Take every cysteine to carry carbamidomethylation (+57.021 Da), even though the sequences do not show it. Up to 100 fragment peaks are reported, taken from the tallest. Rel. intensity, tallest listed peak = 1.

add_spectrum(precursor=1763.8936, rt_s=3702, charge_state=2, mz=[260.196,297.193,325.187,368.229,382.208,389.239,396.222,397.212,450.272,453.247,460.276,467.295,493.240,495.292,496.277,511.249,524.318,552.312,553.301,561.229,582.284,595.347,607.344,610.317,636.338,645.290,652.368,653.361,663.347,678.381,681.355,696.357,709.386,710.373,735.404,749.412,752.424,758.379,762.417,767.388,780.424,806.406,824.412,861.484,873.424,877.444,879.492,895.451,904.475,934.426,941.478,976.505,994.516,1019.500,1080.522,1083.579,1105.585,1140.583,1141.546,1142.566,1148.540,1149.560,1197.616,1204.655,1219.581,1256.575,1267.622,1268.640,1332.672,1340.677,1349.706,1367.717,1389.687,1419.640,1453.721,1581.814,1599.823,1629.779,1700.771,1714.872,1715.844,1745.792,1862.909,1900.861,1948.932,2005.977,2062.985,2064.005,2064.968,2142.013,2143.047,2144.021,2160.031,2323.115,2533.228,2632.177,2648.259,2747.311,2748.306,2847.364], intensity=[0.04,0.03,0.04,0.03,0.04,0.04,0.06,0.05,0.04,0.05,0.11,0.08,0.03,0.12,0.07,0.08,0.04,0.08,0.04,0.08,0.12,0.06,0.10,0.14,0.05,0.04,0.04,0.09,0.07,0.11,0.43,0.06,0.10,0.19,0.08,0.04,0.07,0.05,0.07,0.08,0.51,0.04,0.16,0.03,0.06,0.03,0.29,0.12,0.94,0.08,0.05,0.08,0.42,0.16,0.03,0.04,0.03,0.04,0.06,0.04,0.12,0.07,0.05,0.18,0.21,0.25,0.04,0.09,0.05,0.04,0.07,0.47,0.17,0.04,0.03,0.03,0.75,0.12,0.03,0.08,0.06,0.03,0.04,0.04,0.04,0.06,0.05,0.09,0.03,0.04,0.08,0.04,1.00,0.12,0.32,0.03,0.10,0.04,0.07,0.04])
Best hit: VAGGPLGEVVDPLYPGGSFDPLGLAEDPEAFAELK
Confidence: very strong, 99%
Elemental formula: C162H244N36O52
Calculated mass: 3525.7555 Da
Intensity explained: 71%
Bonds covered: 24 of 34
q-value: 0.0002
Measured neutral mass: 3525.773 Da
Peak labels:
260.196: y(2)
389.239: y(3)
460.276: y(4)
607.344: y(5)
678.381: y(6)
904.475: y(8)
1019.500: y(9)
1148.540: y(10)
1219.581: y(11)
1332.672: y(12)
1389.687: y(13)
1599.823: y(15)
1948.932: y(18)
2005.977: y(19)
2062.985: y(20)
2160.031: y(21)
1080.522: y(21)^2+
2323.115: y(22)
2533.228: y(24)
2648.259: y(25)
2747.311: y(26)
382.208: b(5)
495.292: b(6)
552.312: b(7)
681.355: b(8)
780.424: b(9)
879.492: b(10)
994.516: b(11)
1204.655: b(13)
1367.717: b(14)
1581.814: y(15)-H2O
2142.013: y(21)-H2O
663.347: b(8)-H2O
762.417: b(9)-H2O
861.484: b(10)-H2O
976.505: b(11)-H2O
1349.706: b(14)-H2O
467.295: a(6)
524.318: a(7)
653.361: a(8)
752.424: a(9)
325.187: GGPL internal
496.277: PLGEV internal
561.229: PGGSFD internal
595.347: PLGEVV internal
645.290: PEAFAE internal
2064.005: y(20) isotope
2748.306: y(26) isotope

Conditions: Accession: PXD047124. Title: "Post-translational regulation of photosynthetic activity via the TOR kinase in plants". This one is from Nicotiana benthamiana. Experimental condition: material: leaf; treatment: biotin labelling; time: 30 min; extract: streptavidin enrichment of biotinylated proteins. Protein cleavage by trypsin. Fragmentation by HCD; spectra measured on Q Exactive.